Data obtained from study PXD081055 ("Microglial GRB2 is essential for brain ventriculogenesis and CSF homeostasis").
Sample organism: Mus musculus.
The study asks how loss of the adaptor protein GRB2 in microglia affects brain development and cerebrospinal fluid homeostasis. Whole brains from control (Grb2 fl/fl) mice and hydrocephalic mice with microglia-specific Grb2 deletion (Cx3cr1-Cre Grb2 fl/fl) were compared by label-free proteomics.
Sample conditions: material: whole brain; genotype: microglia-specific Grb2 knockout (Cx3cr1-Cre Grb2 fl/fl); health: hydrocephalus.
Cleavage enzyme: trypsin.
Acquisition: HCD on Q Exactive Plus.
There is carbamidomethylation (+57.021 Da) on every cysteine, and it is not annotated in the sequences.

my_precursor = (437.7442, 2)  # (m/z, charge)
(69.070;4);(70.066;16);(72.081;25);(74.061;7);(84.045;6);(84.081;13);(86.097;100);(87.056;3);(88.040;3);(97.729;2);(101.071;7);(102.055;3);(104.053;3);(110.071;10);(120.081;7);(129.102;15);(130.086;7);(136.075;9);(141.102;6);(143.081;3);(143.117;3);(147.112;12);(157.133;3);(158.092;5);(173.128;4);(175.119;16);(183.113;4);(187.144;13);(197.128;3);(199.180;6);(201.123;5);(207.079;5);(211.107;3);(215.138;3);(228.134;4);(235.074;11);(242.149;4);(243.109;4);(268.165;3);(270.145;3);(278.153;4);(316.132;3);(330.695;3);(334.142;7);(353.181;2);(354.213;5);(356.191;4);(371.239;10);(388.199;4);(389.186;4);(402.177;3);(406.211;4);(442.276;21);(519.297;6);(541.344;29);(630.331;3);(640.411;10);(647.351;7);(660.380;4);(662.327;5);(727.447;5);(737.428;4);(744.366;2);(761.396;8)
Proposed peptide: M[Oxidation]SVVAPVR
Confidence in the match: 0.98
Modified residues: oxidation on M1; Formula: C37H67N11O11S; Calculated mass: 873.4742 Da; Matched intensity: 33%; Cleavages seen: 6 of 7; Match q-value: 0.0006; From protein: Reticulon-4 (Rtn4, Q99P72); Residues: 357-364; Organism: Mus musculus; Observed mass: 873.474 Da
Identified fragments: 70.07 (immonium P) | 72.08 (immonium V) | 104.05 (immonium M) | 158.09 (y1-17) | 175.12 (y1) | 207.08 (a2) | 235.07 (b2) | 268.17 (int. VAP) | 270.15 (b3-64) | 316.13 (b3-18) | 334.14 (b3) | 354.21 (y3-17) | 371.24 (y3) | 442.28 (y4) | 541.34 (y5) | 640.41 (y6) | 727.45 (y7)
Further peaks fit a co-eluting peptide: INQIQMK, charge 2, m/z 437.74; its peaks: 147.11 (y1) | 228.13 (b2) | 278.15 (y2) | 356.19 (b3) | 406.21 (y3) | 519.30 (y4) | 647.35 (y5) | 761.40 (y6)